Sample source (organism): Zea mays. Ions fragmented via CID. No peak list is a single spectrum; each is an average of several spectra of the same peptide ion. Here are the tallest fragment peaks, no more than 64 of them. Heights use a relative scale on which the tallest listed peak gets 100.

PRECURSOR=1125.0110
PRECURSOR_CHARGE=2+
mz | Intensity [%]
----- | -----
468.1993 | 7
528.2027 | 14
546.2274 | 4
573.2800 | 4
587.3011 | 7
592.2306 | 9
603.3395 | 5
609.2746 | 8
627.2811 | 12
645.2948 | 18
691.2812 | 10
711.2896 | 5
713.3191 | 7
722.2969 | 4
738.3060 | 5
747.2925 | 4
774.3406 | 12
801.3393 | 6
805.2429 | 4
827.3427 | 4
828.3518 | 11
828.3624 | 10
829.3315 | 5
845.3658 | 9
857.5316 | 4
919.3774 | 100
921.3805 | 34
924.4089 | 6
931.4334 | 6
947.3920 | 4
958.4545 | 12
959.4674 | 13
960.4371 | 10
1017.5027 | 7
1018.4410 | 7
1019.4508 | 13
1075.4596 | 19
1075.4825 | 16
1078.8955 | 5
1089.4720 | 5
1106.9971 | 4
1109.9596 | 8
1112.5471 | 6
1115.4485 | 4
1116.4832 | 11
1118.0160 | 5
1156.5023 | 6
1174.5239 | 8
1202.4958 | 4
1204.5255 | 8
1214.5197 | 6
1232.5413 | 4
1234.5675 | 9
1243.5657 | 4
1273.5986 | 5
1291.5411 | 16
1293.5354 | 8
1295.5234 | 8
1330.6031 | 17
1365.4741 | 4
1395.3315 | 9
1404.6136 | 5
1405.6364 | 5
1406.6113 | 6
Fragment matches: {"592.23": "y4", "691.28": "y5", "919.38": "y7", "1018.44": "y8", "1075.48": "y9", "1204.53": "y10", "1291.54": "y11", "1404.61": "y12", "738.31": "y13++", "546.23": "b5", "645.29": "b6", "774.34": "b7", "845.37": "b8", "958.45": "b9", "1174.52": "b11", "1330.60": "b13", "528.20": "b5-H2O", "627.28": "b6-H2O", "827.34": "b8-H2O", "828.35": "b8-NH3", "1156.50": "b11-H2O", "1214.52": "b12-NH3", "1116.48": "p-NH3++", "959.47": "b9 isotope", "1405.64": "y12 isotope"}
Top hit: GWNSTVEAISEGVPMVC[Carbamidomethyl]C[Carbamidomethyl]PR (99%)
Elemental formula: C94H149N27O31S3
Share of listed intensity explained: 55%
Species: Zea mays
Stretches of unproven order: G1-T5, P14-M15, C17-R20